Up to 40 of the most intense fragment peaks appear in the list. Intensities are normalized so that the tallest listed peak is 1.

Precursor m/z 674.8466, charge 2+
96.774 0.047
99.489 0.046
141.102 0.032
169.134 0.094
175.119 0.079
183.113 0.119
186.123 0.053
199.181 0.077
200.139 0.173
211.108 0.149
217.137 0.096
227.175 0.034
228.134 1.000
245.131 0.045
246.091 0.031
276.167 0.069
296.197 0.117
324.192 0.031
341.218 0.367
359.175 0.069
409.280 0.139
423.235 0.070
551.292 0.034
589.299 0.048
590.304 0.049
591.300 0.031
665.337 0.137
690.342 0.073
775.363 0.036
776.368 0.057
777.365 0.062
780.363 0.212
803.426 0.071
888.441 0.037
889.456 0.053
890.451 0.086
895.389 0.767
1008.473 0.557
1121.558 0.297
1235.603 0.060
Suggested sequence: INLLDDNQFTR, probability 99%
PTMs: none
Formula: C58H93N17O20
Calculated mass: 1347.6783 Da
Error: +0.3 ppm
Backbone bonds with an ion: 10 of 10
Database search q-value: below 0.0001
Organism: Escherichia coli
Observed mass: 1347.679 Da
Stretches of unproven order: none
Explained peaks: 175.119: y1 | 199.181: int(LL-CO) | 200.139: a2 | 211.108: b2-NH3 | 227.175: int(LL) | 228.134: b2 | 276.167: y2 | 324.192: b3-NH3 | 341.218: b3 | 423.235: y3 | 551.292: y4 | 665.337: y5 | 780.363: y6 | 895.389: y7 | 1008.473: y8 | 1121.558: y9 | 1235.603: y10

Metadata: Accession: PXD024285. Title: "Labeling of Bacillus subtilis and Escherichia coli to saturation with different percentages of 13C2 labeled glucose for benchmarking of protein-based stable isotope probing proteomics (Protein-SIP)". Organisms in this study: Escherichia coli and Bacillus subtilis subsp. subtilis 6051-HGW. Benchmark for protein-based stable isotope probing: Escherichia coli and Bacillus subtilis pure cultures were grown to saturation labeling with glucose in which 0 to 10% was replaced by single-carbon labeled 13C2 glucose (eight levels, triplicate cultures). Proteomes were measured to test algorithms estimating 13C content of peptides. Cell pellets lysed in SDS/DTT buffer at 95 °C, FASP tryptic digestion; 400-800 ng peptides on C18 precolumn and 50 cm PepMap C18 column, 140 min gradient, Q Exactive Plus, MS1 resolution 70,000, data-dependent MS/MS. Sample conditions: strain: K12; material: cells; medium: M9 minimal medium with glucose; treatment: glucose-2-13C labeling; dose: 0% 13C2 glucose (natural abundance). Proteins were subjected to digestion with trypsin. MS2 spectra: HCD, acquired on Q Exactive Plus.